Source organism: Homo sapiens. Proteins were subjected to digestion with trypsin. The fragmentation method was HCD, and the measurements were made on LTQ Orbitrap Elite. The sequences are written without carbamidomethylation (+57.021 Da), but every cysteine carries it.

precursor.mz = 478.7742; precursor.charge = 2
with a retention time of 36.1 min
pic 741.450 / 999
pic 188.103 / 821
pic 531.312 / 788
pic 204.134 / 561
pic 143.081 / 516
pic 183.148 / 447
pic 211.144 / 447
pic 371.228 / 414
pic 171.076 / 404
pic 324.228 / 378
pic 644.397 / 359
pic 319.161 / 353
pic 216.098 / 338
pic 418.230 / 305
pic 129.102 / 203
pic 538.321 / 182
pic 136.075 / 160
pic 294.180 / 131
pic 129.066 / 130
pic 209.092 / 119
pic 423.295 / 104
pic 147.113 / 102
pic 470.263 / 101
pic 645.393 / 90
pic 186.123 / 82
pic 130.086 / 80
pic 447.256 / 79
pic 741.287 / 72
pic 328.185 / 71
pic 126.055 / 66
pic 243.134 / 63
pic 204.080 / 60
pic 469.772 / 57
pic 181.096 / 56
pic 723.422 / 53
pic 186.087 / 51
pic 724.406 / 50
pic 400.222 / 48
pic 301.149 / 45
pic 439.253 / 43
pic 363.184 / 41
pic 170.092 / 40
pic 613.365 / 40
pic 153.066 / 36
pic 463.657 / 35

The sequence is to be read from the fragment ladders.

Charge 2+ and m/z 478.7742 put the neutral mass of the precursor at 955.534 Da.

y ions, from the C-terminus, starting at water plus a proton (19.018):
y1 147.113: +128.095 = K
y2 204.134: +57.021 = G
y3 319.161: +115.027 = D
y4 418.230: +99.069 = V
y5 531.312: +113.082 = L/I
y6 644.397: +113.085 = L/I
y7 741.450: +97.053 = P
From the final y ion to the whole peptide (MH+): 215.09 = a gap that fits N + T, or Q + S (order open)

Reading, N- to C-terminus: [gap 215.09]PLLVDGK (unresolved stretches are given as masses). I and L are not distinguished.

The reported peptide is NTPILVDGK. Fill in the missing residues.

NT accounts for the 215.09 gap (calc. 215.091).
Calculated mass 955.534 Da; observed 955.534 Da.

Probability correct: 0.99
Ion assignments:
  129.102 y_1-H2O
  130.086 y_1-NH3
  147.113 y_1
  183.148 internal PI-CO
  186.123 y_2-H2O
  188.103 a_2
  204.134 y_2
  211.144 internal PI
  216.098 b_2
  301.149 y_3-H2O
  319.161 y_3
  324.228 internal PIL
  328.185 internal LVD
  371.228 y_7(2+)
  400.222 y_4-H2O
  418.230 y_4
  423.295 internal PILV
  469.772 parent-H2O(2+)
  470.263 parent-NH3(2+)
  531.312 y_5
  538.321 internal PILVD
  644.397 y_6
  741.450 y_7